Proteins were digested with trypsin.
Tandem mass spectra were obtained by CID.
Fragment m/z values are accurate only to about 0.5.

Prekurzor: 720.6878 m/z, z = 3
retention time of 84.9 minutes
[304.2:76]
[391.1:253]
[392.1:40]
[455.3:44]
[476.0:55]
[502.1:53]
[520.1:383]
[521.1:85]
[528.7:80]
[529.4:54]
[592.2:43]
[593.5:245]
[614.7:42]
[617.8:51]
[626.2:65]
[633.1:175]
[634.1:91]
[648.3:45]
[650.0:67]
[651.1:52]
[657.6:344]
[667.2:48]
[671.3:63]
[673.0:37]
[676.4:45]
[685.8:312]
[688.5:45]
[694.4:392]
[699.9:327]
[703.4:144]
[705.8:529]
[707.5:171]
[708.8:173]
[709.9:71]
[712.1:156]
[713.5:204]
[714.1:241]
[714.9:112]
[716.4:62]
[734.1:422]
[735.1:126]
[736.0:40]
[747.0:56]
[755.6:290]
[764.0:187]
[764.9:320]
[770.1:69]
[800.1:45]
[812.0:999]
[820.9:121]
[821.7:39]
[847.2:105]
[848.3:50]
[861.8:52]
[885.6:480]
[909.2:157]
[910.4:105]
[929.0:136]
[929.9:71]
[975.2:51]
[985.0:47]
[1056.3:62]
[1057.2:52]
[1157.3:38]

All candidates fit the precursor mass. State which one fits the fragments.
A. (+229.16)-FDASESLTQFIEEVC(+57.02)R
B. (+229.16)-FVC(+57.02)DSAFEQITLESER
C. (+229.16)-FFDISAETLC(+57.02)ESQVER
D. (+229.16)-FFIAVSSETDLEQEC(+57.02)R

(+229.16)-FVC(+57.02)DSAFEQITLESER, labeled B. Looking at matched b and y ions, we get 2 for A, 12 for B, 5 for C and 3 for D.

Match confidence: near certain, 99%
Annotated peaks: y2 = 304.2, y3 = 391.1, y3 isotope = 392.1, b2 = 476.0, y4-H2O = 502.1, y4 = 520.1, y4 isotope = 521.1, b7^2 = 528.7, b8^2 = 593.5, y10^2 = 626.2, y5 = 633.1, y5 isotope = 634.1, b9^2 = 657.6, y12^2 = 705.8, b10^2 = 714.1, precursor-H2O^3 = 714.9, y6 = 734.1, y6 isotope = 735.1, b11^2 = 764.9, b12-H2O^2 = 812.0, b12^2 = 820.9, y7 = 847.2, y7 isotope = 848.3, b13^2 = 885.6, b6 = 909.2, b6 isotope = 910.4, b14^2 = 929.0, y8 = 975.2, b7 = 1056.3, b7 isotope = 1057.2